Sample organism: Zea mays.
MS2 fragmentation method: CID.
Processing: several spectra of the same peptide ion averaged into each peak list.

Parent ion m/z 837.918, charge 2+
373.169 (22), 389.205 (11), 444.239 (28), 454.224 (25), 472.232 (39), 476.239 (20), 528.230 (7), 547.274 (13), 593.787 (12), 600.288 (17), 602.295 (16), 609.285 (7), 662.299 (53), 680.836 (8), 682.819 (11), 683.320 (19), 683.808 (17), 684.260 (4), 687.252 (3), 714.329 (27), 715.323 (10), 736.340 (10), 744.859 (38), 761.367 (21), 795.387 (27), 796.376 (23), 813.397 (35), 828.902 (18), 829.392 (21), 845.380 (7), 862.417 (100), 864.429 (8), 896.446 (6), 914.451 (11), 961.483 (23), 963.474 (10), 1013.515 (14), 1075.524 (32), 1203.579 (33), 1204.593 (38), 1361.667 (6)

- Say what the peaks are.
  * 862.42 = y8
* 662.30 = y6
* 472.23 = b5
* 1204.59 = y11 isotope
* 744.86 = y14++
* 813.40 = b8
* 1203.58 = y11
* 1075.52 = y10
* 444.24 = a5
* 795.39 = b8-H2O
* 714.33 = b7
* 454.22 = b5-H2O
* 961.48 = y9
* 796.38 = b8-NH3
* 373.17 = b4
* 829.39 = prec-NH3++
* 761.37 = y7
* 476.24 = y4
* 828.90 = prec-H2O++
* 600.29 = b6
* 602.30 = y11++
* 1013.52 = b10
* 547.27 = y5
* 593.79 = y11-NH3++
* 914.45 = b9
* 389.21 = y3
* 715.32 = b7 isotope
* 736.34 = y14-NH3++
* 845.38 = y8-NH3
* 896.45 = b9-H2O

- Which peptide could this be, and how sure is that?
  SVEGVQNVTVDASQNK
Probability correct: 0.99
Runners-up: none close

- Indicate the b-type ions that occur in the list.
  b4, b5, b6, b7, b8, b9 and b10.